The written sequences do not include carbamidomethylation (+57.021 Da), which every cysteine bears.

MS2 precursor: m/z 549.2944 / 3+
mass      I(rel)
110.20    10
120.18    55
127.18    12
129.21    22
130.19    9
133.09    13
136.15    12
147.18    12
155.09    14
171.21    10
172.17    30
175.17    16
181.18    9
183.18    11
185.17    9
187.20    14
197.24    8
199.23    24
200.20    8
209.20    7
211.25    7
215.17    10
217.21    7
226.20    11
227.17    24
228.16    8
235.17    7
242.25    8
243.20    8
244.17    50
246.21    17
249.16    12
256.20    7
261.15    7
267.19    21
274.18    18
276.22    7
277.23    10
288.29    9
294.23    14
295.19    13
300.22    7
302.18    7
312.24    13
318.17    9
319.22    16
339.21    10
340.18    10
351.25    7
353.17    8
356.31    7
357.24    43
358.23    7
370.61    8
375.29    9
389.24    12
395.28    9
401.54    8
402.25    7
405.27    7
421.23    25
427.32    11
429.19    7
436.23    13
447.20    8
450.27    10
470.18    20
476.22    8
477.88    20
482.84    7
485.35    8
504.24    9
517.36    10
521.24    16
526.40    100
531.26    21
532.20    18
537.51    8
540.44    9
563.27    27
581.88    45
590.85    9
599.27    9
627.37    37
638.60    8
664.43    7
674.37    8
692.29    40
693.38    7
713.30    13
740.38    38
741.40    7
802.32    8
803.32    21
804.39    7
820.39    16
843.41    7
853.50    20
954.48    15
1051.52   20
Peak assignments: {"y1": 175.17, "y2": 276.22, "y3": 389.24, "y5": 627.37, "y6": 740.38, "y7": 853.50, "y7++": 427.32, "y8": 954.48, "y8++": 477.88, "y9": 1051.52, "y10++": 590.85, "y11++": 664.43, "b2": 172.17, "b3": 319.22, "b6": 692.29, "y10-H2O++": 581.88, "b3-NH3": 302.18, "b6-H2O": 674.37, "y9++ or y4": 526.40, "immonium H": 110.20, "immonium F": 120.18, "b6 isotope": 693.38, "y6 isotope": 741.40}
Ranked matches: {"GNFFEPTILTHITR": "secure"}
Modifications: none; Calculated monoisotopic mass: 1644.8624 Da; Share of listed intensity explained: 36%; Bonds covered: 11 of 13

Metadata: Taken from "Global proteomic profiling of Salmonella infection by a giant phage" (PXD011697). The sample was sourced from Salmonella phage SPN3US. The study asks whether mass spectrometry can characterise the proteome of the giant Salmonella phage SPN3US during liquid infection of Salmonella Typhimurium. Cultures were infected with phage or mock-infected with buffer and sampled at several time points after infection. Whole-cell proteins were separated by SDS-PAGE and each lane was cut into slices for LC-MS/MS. The sample: material: cells; medium: M9CA medium with glucose. Digestion of the proteins employed trypsin. Source instrument: Orbitrap Fusion Lumos. Fragment m/z values are accurate only to about 0.5.